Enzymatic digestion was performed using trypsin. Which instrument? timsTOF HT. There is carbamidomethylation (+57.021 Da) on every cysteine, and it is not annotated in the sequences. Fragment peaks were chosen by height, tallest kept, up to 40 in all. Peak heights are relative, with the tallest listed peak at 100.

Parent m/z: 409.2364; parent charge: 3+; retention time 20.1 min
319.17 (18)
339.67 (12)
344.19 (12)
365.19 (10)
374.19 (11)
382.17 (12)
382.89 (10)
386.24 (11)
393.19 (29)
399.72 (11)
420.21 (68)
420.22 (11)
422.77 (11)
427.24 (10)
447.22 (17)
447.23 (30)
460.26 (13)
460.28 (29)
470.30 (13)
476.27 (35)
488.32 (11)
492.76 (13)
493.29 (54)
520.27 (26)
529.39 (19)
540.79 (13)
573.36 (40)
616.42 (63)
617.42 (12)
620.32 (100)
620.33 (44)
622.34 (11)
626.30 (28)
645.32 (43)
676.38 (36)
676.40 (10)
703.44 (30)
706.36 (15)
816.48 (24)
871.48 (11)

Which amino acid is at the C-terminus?
Lysine, K.

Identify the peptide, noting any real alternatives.
* KINHISITGDK 99%

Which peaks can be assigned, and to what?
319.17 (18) y3
339.67 (12) unknown
344.19 (12) unknown
365.19 (10) unknown
374.19 (11) unknown
382.17 (12) unknown
382.89 (10) unknown
386.24 (11) unknown
393.19 (29) unknown
399.72 (11) unknown
420.21 (68) y4
420.22 (11) unknown
422.77 (11) unknown
427.24 (10) unknown
447.22 (17) unknown
447.23 (30) unknown
460.26 (13) unknown
460.28 (29) unknown
470.30 (13) unknown
476.27 (35) b4-NH3
488.32 (11) unknown
492.76 (13) y9^2+
493.29 (54) b4
520.27 (26) unknown
529.39 (19) unknown
540.79 (13) y10-NH3^2+
573.36 (40) unknown
616.42 (63) unknown
617.42 (12) unknown
620.32 (100) y6
620.33 (44) unknown
622.34 (11) unknown
626.30 (28) unknown
645.32 (43) unknown
676.38 (36) b6-NH3
676.40 (10) unknown
703.44 (30) unknown
706.36 (15) unknown
816.48 (24) unknown
871.48 (11) unknown

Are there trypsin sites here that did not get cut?
1 (after K1).

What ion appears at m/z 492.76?
The m/z 492.76 peak is y9^2+, meaning the last 9 residues (NHISITGDK), charge 2+.

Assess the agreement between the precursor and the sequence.
Referenced to the computed m/z of 409.2348, the error is +3.9 ppm.